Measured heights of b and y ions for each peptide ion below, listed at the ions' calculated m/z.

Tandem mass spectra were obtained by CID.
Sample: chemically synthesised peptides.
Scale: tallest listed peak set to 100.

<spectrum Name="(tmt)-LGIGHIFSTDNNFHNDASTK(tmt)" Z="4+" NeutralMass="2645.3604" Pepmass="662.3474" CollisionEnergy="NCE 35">
<mzs>343.254 354.224 376.276 400.276 410.766 477.323 484.300 501.264 513.360 527.816 560.599 564.355 570.381 574.799 578.340 594.976 631.820 632.990 635.393 647.316 671.332 688.841 692.875 695.011 707.440 712.010 724.022 746.355 749.896 750.419 757.705 768.712 796.879 820.524 823.430 840.395 864.462 891.960 913.929 967.593 970.471 1001.521</mzs>
<intensities>1 61 9 3 26 7 15 7 6 6 3 15 33 2 1 7 4 9 20 4 8 16 4 15 27 1 6 8 6 15 3 1 16 3 13 47 13 2 100 1 15 4</intensities>
<label>"b(1)" "b(5)++" "y(1)" "b(2)" "b(6)++" "y(2)" "b(7)++" "y(7)++" "b(3)" "b(8)++" "y(13)+++" "y(3)" "b(4)" "y(8)++" "b(9)++" "b(14)+++" "y(9)++" "b(15)+++" "y(4)" "y(15)+++" "b(16)+++" "y(10)++" "b(11)++" "b(17)+++" "b(5)" "y(17)+++" "b(18)+++" "y(11)++" "b(12)++" "y(5)" "b(19)+++" "y(19)+++" "y(12)++" "b(6)" "b(13)++" "y(13)++" "y(6)" "b(14)++" "y(14)++" "b(7)" "y(15)++" "y(7)"</label>
</spectrum>

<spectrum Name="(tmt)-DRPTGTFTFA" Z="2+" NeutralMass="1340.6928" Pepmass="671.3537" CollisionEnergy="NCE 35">
<mzs>237.123 338.171 345.197 378.714 429.238 485.239 499.259 501.298 502.772 553.296 586.287 598.351 626.830 643.309 699.399 756.420 841.409 857.468 997.510 1004.536 1105.584</mzs>
<intensities>5 1 18 2 6 5 1 10 11 52 4 3 100 11 2 3 9 5 19 11 15</intensities>
<label>"y(2)" "y(3)" "b(1)" "b(5)++" "b(6)++" "y(4)" "y(9)++" "b(2)" "b(7)++" "b(8)++" "y(5)" "b(3)" "b(9)++" "y(6)" "b(4)" "b(5)" "y(8)" "b(6)" "y(9)" "b(7)" "b(8)"</label>
</spectrum>

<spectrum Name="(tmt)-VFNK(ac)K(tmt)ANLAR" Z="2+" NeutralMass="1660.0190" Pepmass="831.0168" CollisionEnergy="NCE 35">
<mzs>246.156 272.664 329.239 359.240 451.293 473.283 476.307 536.345 544.320 559.360 590.350 593.367 594.879 651.900 666.901 760.456 901.578 1071.684 1117.713 1185.727 1188.750 1302.793 1332.795 1415.877 1486.915</mzs>
<intensities>5 2 73 11 3 28 33 20 43 16 25 20 3 67 100 28 33 18 23 27 21 6 47 16 37</intensities>
<label>"y(2)" "y(5)++" "b(1)" "y(3)" "y(6)++" "y(4)" "b(2)" "y(7)++" "y(5)" "b(5)++" "b(3)" "y(8)++" "b(6)++" "b(7)++" "y(9)++" "b(4)" "y(6)" "y(7)" "b(5)" "y(8)" "b(6)" "b(7)" "y(9)" "b(8)" "b(9)"</label>
</spectrum>

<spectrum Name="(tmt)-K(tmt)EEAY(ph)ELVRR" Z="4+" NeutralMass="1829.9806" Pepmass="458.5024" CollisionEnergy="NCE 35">
<mzs>166.114 175.119 215.648 272.190 294.218 331.220 336.711 358.739 415.527 423.260 430.288 493.745 543.373 552.964 558.266 580.294 587.428 622.787 644.815 672.415 701.357 750.891</mzs>
<intensities>8 16 29 36 7 4 4 18 2 44 14 13 8 44 100 24 1 5 51 1 30 10</intensities>
<label>"y(2)++" "y(1)" "y(3)++" "y(4)++" "b(1)++" "y(2)" "y(5)++" "b(2)++" "y(9)+++" "b(3)++" "y(3)" "y(7)++" "y(4)" "b(9)+++" "y(8)++" "b(5)++" "b(1)" "y(9)++" "b(6)++" "y(5)" "b(7)++" "b(8)++"</label>
</spectrum>

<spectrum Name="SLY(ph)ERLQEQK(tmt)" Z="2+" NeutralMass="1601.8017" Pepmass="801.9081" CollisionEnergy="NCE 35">
<mzs>376.276 444.153 504.334 515.814 573.196 580.335 614.274 633.377 701.850 729.297 758.392 761.435 842.381 874.520 970.439 1030.621 1099.482 1227.541 1402.693</mzs>
<intensities>15 2 12 17 2 4 2 10 9 13 13 100 4 12 6 3 17 10 1</intensities>
<label>"y(1)" "b(3)" "y(2)" "y(6)++" "b(4)" "y(7)++" "b(9)++" "y(3)" "y(8)++" "b(5)" "y(9)++" "y(4)" "b(6)" "y(5)" "b(7)" "y(6)" "b(8)" "b(9)" "y(8)"</label>
</spectrum>

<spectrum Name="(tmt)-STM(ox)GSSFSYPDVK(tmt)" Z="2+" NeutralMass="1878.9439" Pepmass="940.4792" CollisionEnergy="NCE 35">
<mzs>376.276 475.344 687.424 796.371 850.487 1030.471 1084.588 1171.620 1193.535 1315.673 1405.614 1504.683</mzs>
<intensities>25 100 58 8 25 8 8 8 25 8 67 8</intensities>
<label>"y(1)" "y(2)" "y(4)" "b(6)" "y(5)" "b(8)" "y(7)" "y(8)" "b(9)" "y(10)" "b(11)" "b(12)"</label>
</spectrum>

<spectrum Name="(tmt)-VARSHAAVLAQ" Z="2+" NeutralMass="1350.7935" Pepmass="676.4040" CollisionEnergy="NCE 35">
<mzs>390.738 426.256 430.266 461.775 511.309 512.288 556.377 567.851 603.369 643.409 780.468 851.505 922.542 952.532 1021.610 1023.569 1134.694 1205.732</mzs>
<intensities>1 4 1 22 47 2 2 78 100 2 3 2 3 1 6 3 3 4</intensities>
<label>"b(5)++" "b(6)++" "y(4)" "b(7)++" "b(8)++" "y(10)++" "b(3)" "b(9)++" "b(10)++" "b(4)" "b(5)" "b(6)" "b(7)" "y(9)" "b(8)" "y(10)" "b(9)" "b(10)"</label>
</spectrum>

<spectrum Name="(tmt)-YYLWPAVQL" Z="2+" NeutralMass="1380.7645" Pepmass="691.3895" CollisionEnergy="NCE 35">
<mzs>260.160 359.229 527.319 556.297 669.381 713.398 855.460 1023.550 1122.619</mzs>
<intensities>13 3 72 2 13 8 100 14 49</intensities>
<label>"y(2)" "y(3)" "y(5)" "b(2)" "b(3)" "y(6)" "b(4)" "b(6)" "b(7)"</label>
</spectrum>

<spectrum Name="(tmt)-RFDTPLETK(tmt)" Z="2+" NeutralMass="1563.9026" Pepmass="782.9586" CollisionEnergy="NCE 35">
<mzs>375.211 376.276 386.271 459.279 477.323 516.792 533.340 544.801 595.324 606.366 648.367 719.450 749.414 816.503 917.551 959.551 1032.578 1088.594 1179.646 1189.641</mzs>
<intensities>1 12 7 1 23 1 3 1 1 8 100 17 10 19 82 4 6 18 10 4</intensities>
<label>"b(4)++" "y(1)" "b(1)" "y(6)++" "y(2)" "y(7)++" "b(2)" "b(7)++" "b(8)++" "y(3)" "b(3)" "y(4)" "b(4)" "y(5)" "y(6)" "b(6)" "y(7)" "b(7)" "y(8)" "b(8)"</label>
</spectrum>